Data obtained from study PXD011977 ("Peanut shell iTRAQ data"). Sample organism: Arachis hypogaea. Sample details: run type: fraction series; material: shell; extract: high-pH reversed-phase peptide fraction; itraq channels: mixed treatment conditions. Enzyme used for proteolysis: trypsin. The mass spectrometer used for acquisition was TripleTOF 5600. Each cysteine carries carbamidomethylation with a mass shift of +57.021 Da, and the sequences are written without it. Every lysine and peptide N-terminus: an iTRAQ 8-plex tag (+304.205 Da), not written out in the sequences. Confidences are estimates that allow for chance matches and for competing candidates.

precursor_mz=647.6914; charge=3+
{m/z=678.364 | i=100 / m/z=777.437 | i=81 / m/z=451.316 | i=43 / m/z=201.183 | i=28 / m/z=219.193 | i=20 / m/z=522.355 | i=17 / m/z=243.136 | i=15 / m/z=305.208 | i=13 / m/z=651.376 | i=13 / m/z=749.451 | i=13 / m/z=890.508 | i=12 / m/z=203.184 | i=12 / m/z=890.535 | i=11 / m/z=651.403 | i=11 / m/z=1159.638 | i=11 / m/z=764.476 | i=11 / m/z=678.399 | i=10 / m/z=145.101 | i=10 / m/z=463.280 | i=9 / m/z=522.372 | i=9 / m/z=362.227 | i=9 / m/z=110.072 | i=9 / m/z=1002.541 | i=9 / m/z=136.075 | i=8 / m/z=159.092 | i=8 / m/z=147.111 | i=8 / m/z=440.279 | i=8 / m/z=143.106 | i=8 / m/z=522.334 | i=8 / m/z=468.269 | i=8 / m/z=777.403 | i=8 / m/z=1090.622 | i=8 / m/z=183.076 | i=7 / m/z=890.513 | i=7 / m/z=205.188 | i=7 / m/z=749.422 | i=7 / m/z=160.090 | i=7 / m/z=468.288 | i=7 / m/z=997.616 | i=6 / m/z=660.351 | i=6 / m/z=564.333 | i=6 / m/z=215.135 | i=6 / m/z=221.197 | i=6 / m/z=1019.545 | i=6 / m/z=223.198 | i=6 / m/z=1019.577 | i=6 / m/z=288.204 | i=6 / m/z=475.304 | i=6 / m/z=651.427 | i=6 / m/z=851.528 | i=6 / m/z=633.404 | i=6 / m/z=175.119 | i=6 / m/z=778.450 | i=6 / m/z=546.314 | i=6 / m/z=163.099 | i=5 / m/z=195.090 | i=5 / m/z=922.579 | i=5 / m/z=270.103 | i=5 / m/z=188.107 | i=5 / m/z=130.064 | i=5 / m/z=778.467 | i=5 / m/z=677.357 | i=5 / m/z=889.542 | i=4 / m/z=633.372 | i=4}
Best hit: GTTNVLEASLEAK
How sure: 99%
PTMs: only the fixed ones | Error: -26.6 ppm | Share of listed intensity explained: 56% | Bond coverage: 12 of 12 | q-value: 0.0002 | Order taken from the database: none
Fragment matches: [(243.136, "internal-LE"), (305.208, "tag ion"), (362.227, "b1"), (451.316, "y1"), (463.280, "b2"), (522.355, "y2"), (546.314, "b3-H2O"), (564.333, "b3"), (633.372, "y3-H2O"), (651.403, "y3"), (660.351, "b4-H2O"), (678.364, "b4"), (749.451, "a5"), (764.476, "y4"), (777.437, "b5"), (778.450, "b5 M+1"), (851.528, "y5"), (890.535, "b6"), (922.579, "y6"), (1002.541, "b7-NH3"), (1019.577, "b7"), (1090.622, "b8"), (1159.638, "b9-H2O")]